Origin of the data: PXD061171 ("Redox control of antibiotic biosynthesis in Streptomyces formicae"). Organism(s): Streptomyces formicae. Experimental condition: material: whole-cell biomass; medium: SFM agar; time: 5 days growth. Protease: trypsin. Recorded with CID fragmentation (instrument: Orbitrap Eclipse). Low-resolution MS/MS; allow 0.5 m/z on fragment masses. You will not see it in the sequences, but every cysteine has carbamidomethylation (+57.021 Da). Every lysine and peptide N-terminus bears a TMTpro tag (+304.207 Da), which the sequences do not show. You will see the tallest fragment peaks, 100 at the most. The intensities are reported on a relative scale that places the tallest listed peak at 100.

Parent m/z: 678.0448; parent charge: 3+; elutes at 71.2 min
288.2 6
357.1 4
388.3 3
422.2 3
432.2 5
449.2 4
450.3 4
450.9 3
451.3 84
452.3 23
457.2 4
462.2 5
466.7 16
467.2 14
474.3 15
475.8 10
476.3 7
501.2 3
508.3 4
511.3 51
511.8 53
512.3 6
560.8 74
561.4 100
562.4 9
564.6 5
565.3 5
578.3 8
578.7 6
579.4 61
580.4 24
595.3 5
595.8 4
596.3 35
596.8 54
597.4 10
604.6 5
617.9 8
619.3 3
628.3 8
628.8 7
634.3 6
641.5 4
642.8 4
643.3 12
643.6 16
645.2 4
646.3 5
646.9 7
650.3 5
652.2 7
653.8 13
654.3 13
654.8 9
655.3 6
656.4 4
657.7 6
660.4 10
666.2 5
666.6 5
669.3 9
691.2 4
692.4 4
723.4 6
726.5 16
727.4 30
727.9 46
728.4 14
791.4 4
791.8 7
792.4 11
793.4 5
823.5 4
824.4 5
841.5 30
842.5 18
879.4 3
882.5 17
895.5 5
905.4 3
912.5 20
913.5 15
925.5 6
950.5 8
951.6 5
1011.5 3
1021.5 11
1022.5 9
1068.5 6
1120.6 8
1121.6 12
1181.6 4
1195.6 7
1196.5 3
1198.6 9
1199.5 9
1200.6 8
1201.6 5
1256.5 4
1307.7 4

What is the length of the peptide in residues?
Its length is 14 residues.

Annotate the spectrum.
451.3 y1, 579.4 y2, 726.5 y3, 841.5 y4, 912.5 y5, 1011.5 y6, 449.2 b2, 578.3 b3, 879.4 b6, 950.5 b7, 475.8 b7^2, 1021.5 b8, 511.8 b8^2, 1120.6 b9, 560.8 b9^2, 596.8 b10^2, 654.3 b11^2, 727.4 b12^2, 791.4 b13^2, 823.5 y4-H2O, 824.4 y4-NH3, 895.5 y5-NH3, 466.7 b7-H2O^2, 792.4 b5 or y12^2, 452.3 y1 isotope, 580.4 y2 isotope, 842.5 y4 isotope, 913.5 y5 isotope, 951.6 b7 isotope, 1022.5 b8 isotope

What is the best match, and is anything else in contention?
SGEITSAAVADFQK - 99%

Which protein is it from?
VCBS repeat-containing protein (KY5_8032c, A0A291QMH7), residues 106 to 119.

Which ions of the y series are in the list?
y1, y2, y3, y4, y5 and y6.

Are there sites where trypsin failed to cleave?
No.

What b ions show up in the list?
b2, b3, b6, b7, b8, b9, b10, b11, b12 and b13.